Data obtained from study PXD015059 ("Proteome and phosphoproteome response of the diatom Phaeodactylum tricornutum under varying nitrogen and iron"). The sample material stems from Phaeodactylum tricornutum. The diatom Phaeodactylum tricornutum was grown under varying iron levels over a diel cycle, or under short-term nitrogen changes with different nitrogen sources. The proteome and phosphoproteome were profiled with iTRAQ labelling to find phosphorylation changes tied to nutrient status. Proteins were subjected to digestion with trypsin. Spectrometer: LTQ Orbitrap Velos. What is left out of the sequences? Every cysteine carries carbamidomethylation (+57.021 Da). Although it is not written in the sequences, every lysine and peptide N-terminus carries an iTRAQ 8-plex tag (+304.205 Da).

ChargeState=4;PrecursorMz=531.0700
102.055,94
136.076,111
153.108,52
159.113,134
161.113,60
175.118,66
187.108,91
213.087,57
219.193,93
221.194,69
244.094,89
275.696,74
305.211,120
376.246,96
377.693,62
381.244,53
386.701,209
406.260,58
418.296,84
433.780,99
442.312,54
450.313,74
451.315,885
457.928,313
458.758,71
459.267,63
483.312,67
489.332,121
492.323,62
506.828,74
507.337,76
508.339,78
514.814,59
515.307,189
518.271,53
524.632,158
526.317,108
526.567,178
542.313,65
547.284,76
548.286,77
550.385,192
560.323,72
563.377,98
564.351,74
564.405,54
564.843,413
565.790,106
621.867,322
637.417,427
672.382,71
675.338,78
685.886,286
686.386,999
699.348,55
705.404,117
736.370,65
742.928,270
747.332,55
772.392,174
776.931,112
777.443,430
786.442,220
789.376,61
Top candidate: KEYVNELSVK
Certainty: 99%
Other contenders: nothing close
PTMs: only the fixed ones; Formula: C75[13C]21H161N22[15N]3O27; Monoisotopic mass: 2120.2609 Da; Matched intensity: 56%; Cleavages seen: 8 of 9; Protein's organism: Phaeodactylum tricornutum; Neutral mass: 2120.251 Da
Assignments: 102.06 -> imm. E | 136.08 -> imm. Y | 159.11 -> internal-SV-CO | 187.11 -> internal-SV | 275.70 -> y2 2+ | 305.21 -> whole tag | 433.78 -> b2 2+ | 451.32 -> y1 | 515.31 -> b3 2+ | 526.57 -> precursor-H2O 4+ | 550.39 -> y2 | 564.84 -> b4 2+ | 621.87 -> b5 2+ | 637.42 -> y3 | 686.39 -> b6 2+ | 742.93 -> b7 2+ | 777.44 -> b8-H2O 2+ | 786.44 -> b8 2+